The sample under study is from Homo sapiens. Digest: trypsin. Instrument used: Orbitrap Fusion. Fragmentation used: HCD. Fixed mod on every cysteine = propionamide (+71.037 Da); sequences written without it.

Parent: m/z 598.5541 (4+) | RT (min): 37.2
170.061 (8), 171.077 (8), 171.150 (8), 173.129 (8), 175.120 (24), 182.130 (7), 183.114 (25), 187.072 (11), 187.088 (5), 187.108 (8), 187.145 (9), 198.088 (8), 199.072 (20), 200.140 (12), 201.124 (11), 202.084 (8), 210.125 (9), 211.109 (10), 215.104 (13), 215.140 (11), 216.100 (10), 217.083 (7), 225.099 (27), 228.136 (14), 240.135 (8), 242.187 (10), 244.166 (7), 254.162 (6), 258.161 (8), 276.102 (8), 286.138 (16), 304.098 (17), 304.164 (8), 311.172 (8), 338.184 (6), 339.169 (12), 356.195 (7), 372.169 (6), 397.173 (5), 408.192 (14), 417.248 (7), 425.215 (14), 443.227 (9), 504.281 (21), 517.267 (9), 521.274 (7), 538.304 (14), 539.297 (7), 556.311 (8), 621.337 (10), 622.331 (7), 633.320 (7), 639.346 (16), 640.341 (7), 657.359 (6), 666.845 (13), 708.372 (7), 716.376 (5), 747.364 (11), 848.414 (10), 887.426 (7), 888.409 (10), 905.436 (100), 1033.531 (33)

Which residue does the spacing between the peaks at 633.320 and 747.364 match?
Observed difference: 114.044. Matching residue: asparagine (N). Residue mass: 114.043.

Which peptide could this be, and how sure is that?
* QVQSLTCEVDALKGTNESLER (prob. 99%)

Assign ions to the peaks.
175.120 → y1
304.164 → y2
417.248 → y3
504.281 → y4
633.320 → y5
747.364 → y6
848.414 → y7
905.436 → y8
1033.531 → y9
517.267 → y9++
666.845 → y12++
716.376 → y13++
228.136 → b2
356.195 → b3
443.227 → b4
556.311 → b5
657.359 → b6
887.426 → y8-H2O
888.409 → y8-NH3
210.125 → b2-H2O
211.109 → b2-NH3
338.184 → b3-H2O
339.169 → b3-NH3
425.215 → b4-H2O
538.304 → b5-H2O
639.346 → b6-H2O
200.140 → a2
173.129 → int. SL-CO
183.114 → int. SL-H2O
187.072 → int. DA
187.108 → int. VD-CO
187.145 → int. LT-CO
198.088 → int. QS-H2O
199.072 → int. ES-H2O
201.124 → int. SL
215.104 → int. VD
215.140 → int. LT
216.100 → int. QS
217.083 → int. ES
242.187 → int. LK
276.102 → int. TC
304.098 → int. CE

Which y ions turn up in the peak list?
y1, y2, y3, y4, y5, y6, y7, y8, y9, y12 and y13.

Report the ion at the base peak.
m/z: 905.436 | Ion: y8 | Description: the last 8 residues (GTNESLER), charge 1+